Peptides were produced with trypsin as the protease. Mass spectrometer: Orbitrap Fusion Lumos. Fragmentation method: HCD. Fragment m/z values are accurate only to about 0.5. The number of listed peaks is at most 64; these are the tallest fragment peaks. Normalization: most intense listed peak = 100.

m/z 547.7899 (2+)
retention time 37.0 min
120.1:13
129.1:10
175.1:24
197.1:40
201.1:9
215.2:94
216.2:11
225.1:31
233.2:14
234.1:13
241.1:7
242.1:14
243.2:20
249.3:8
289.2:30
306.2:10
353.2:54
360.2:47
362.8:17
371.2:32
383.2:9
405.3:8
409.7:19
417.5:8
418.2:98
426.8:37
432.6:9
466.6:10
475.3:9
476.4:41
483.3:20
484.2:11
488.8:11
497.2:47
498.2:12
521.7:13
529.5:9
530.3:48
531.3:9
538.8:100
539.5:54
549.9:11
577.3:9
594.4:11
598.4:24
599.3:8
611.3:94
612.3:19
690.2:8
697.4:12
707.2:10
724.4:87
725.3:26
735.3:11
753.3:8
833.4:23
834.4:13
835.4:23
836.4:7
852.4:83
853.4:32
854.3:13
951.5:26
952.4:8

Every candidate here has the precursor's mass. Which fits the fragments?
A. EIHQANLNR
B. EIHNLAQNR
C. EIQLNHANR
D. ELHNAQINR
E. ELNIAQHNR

Candidate C. Matched b and y ions by option: 6 for A, 7 for B, 17 for C, 7 for D and 6 for E.

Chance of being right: 99%
Assignments:
y1	175.1
y2	289.2
y3	360.2
y4	497.2
y4(2+)	249.3
y5	611.3
y5(2+)	306.2
y6	724.4
y6(2+)	362.8
y7	852.4
y7(2+)	426.8
y8(2+)	483.3
b2	243.2
b3	371.2
b5	598.4
b6	735.3
y7-NH3	835.4
b2-H2O	225.1
b3-H2O	353.2
a2	215.2
parent-H2O(2+)	538.8
y4 iso1	498.2
b5 iso1	599.3
y5 iso1	612.3
y6 iso1	725.3
y7-NH3 iso1	836.4
y7 iso1	853.4